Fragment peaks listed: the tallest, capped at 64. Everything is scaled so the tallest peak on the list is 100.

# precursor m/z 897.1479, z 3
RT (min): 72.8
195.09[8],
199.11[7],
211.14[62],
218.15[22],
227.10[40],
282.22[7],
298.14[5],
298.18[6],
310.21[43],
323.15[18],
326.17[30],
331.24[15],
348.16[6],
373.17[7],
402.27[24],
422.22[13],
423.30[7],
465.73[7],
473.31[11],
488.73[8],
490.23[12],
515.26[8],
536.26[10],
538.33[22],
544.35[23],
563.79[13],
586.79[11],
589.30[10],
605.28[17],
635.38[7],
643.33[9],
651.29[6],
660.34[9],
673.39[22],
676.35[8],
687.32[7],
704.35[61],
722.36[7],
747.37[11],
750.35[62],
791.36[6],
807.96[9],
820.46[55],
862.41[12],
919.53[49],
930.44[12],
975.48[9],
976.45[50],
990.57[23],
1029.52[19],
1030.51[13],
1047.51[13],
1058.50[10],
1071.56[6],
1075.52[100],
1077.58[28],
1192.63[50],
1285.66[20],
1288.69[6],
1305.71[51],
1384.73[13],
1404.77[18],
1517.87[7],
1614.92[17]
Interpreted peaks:
y2: 218.15
y3: 331.24
y4: 402.27
y5: 473.31
y6: 544.35
y7: 673.39
y8: 820.46
y9: 919.53
y10: 990.57
y12: 1192.63
y13: 1305.71
y14: 1404.77
y15: 1517.87
y16: 1614.92
y16^2+: 807.96
b2: 195.09
b3: 323.15
b4: 422.22
b5: 536.26
b6: 651.29
b7: 750.35
b9: 976.45
b9^2+: 488.73
b10: 1075.52
b11^2+: 586.79
b12: 1285.66
b12^2+: 643.33
b13: 1384.73
y13-17: 1288.69
b10-17: 1058.50
a7: 722.36
internal PE-28: 199.11
internal PL: 211.14
internal PE: 227.10
internal VPL: 310.21
internal VPE: 326.17
internal FEA: 348.16
internal DSAV: 373.17
internal PLVI: 423.30
internal PLVID: 538.33
internal PEVPLV: 635.38
Proposed sequence: GHQVNS(fo)VPEVPLVIDSAVFEAAAIAK
Certainty: 0.65
Also possible: anything else (0.35)
Observed mass: 2688.422 Da

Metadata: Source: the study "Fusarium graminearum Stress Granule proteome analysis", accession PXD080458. Sample source (organism): Fusarium graminearum. Conditions of this sample: extract: stress granule-enriched fraction. Digestion: trypsin. Instrument used: Q Exactive.